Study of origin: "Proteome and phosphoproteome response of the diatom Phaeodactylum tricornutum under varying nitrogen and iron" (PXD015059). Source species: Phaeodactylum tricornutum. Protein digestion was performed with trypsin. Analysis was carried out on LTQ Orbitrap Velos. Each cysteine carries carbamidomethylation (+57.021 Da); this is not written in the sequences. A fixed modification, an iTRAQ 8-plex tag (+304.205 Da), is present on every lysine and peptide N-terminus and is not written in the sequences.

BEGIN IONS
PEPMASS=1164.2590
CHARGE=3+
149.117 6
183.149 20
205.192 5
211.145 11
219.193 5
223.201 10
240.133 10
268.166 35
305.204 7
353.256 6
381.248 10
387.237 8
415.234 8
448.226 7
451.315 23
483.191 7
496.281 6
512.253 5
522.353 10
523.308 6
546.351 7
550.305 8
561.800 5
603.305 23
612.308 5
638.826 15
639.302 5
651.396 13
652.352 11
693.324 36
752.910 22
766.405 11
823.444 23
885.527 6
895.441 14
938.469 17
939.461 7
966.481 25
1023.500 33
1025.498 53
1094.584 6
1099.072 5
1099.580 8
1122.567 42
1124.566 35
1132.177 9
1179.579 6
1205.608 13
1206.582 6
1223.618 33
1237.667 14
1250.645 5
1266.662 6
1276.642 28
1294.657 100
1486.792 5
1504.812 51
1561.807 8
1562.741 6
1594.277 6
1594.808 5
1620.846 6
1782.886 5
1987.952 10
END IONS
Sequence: AFENEAGVTAPLGFYDPLGLVSDGDEAK
Reliability: uncertain, 55%
Next best: AFENEAGVTAPLGFYDPGLLVSDGDEAK, uncertain, 45%
Observed mass: 3489.755 Da
Identified fragments (top candidate): 183.149 is int. PL-CO, 211.145 is int. PL, 268.166 is int. PLG, 381.248 is int. PLGL, 415.234 is int. PLGF, 451.315 is y1+, 522.353 is y2+, 523.308 is b2+, 638.826 is y10-H2O++, 651.396 is y3+, 652.352 is b3+, 693.324 is int. PLGFYD, 752.910 is y12++, 766.405 is b4+, 823.444 is y5+, 895.441 is b5+, 938.469 is y6+, 966.481 is b6+, 1023.500 is b7+, 1025.498 is y7+, 1099.072 is y18++, 1099.580 is y18++ isotope, 1122.567 is b8+, 1124.566 is y8+, 1205.608 is b9-H2O+, 1206.582 is b9-NH3+, 1223.618 is b9+, 1237.667 is y9+, 1266.662 is a10+, 1276.642 is b10-H2O+, 1294.657 is b10+, 1486.792 is b12-H2O+, 1561.807 is b13+, 1782.886 is y14+